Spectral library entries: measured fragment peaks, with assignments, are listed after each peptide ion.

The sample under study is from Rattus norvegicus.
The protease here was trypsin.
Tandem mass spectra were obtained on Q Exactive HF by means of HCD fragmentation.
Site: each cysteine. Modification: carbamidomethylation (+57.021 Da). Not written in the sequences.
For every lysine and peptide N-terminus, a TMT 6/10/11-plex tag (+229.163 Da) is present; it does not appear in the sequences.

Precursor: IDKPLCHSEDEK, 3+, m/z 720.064
110.072 23 imm. H
159.133 12
175.119 17
217.313 41
217.339 11
230.171 100 intact tag
248.181 36
301.207 25
343.255 11 b1
344.252 13
372.244 74
376.276 53 y1
408.274 14 b3++
458.282 65 b2
459.305 13
473.330 77
487.247 13 y6++
491.304 12
505.320 50 y2
513.340 12 b5++
532.366 10
545.745 12
593.360 30 b6++
620.343 16 y3
647.885 20
661.886 38 b7++
668.031 11
668.355 16
669.403 14
669.880 12
684.391 18
687.893 25
688.861 20
698.372 12
698.691 17
699.036 22
699.349 18
704.875 23
705.117 38
705.398 19 b8++
712.409 14
714.063 33 precursor-H2O+++
714.398 48 precursor-NH3+++
714.722 18
749.390 20 y4
756.482 26
827.441 40 b10++
836.422 49 y5
843.515 14
850.960 60 y10++
857.428 11
891.954 12 b11++
965.010 13
967.547 24
973.484 22 y6
992.520 12
1000.534 35
1001.034 77
1068.622 44
1098.565 20
1282.727 13
1283.714 17
1284.734 13
1343.658 13 y9
Confidence in the match: 99%